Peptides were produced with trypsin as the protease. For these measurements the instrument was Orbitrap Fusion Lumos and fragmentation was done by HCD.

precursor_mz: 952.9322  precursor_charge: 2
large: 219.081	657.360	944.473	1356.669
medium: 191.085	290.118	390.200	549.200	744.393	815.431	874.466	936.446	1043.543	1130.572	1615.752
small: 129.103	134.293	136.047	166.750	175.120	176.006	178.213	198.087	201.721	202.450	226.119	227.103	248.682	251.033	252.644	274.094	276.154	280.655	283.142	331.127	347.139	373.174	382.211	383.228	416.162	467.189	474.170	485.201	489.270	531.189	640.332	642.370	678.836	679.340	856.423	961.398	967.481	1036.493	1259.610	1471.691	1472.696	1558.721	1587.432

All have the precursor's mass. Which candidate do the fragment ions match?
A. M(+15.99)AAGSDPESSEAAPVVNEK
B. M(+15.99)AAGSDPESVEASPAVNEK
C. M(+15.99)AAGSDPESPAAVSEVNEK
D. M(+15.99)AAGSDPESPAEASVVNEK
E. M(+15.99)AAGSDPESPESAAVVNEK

The answer is B. The b and y ions that match come to 15 for A, 20 for B, 15 for C, 15 for D and 15 for E.

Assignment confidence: 99%
Annotation: 1356.669 y13, 657.360 y6, 219.081 b2, 944.473 y9, 549.200 b6, 290.118 b3, 744.393 y7, 390.200 y3, 815.431 y8, 1130.572 y11, 191.085 a2, 1615.752 y16, 1043.543 y10, 347.139 b4, 331.127 AGSD internal, 531.189 b6-H2O, 1472.696 y14 M+1, 1471.691 y14, 226.119 b3-CH4SO, 227.103 PE internal, 1558.721 y15, 373.174 y3-NH3, 416.162 b5-H2O, 679.340 y13++ M+1, 678.836 y13++, 1259.610 y12, 489.270 y4, 485.201 b6-CH4SO, 961.398 b10, 640.332 y6-NH3, 283.142 b4-CH4SO, 276.154 y2, 382.211 PAVN internal, 129.103 y1-H2O